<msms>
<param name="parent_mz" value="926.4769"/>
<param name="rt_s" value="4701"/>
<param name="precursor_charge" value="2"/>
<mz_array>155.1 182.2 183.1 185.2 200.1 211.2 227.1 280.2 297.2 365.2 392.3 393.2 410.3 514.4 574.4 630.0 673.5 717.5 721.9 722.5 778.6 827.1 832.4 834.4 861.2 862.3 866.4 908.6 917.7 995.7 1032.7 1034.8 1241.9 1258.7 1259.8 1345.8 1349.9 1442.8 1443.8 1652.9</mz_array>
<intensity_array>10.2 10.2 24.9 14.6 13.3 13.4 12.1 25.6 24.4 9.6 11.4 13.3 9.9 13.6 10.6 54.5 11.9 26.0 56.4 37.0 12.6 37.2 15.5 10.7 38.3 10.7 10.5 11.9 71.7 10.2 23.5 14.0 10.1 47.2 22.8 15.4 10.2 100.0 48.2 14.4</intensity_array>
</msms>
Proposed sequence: QAPLPSPESLDLGRSDGL, 0.99
Formula: C79H130N22O29 | Monoisotopic mass: 1850.9374 Da | Mass error: +1.0 ppm | Intensity explained: 78% | Bond coverage: 9 of 17 | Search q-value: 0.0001 | From protein: Nuclear factor of activated T-cells, cytoplasmic 3 (NFATC3, Q12968) | Protein's organism: Homo sapiens | Precursor neutral mass: 1850.939 Da
Fragment annotation: 1442.8 y14; 917.7 prec-H2O++; 721.9 y14++; 630.0 y12++; 1443.8 y14 13C; 1258.7 y12; 861.2 b17++; 827.1 y16++; 717.5 y7; 280.2 b3-NH3; 183.1 b2-NH3; 297.2 b3; 1032.7 y10; 1259.8 y12 13C; 832.4 y8; 1345.8 y13; 1652.9 y16; 393.2 b4-NH3; 200.1 b2; 778.6 y15++; 673.5 b7-H2O; 392.3 b4-H2O; 182.2 b2-H2O; 410.3 b4

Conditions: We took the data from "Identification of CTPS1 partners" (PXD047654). The sample was taken from Homo sapiens. Digest: trypsin. Data were collected with HCD fragmentation on Orbitrap Fusion. MS2 resolution: low (0.5 m/z tolerance).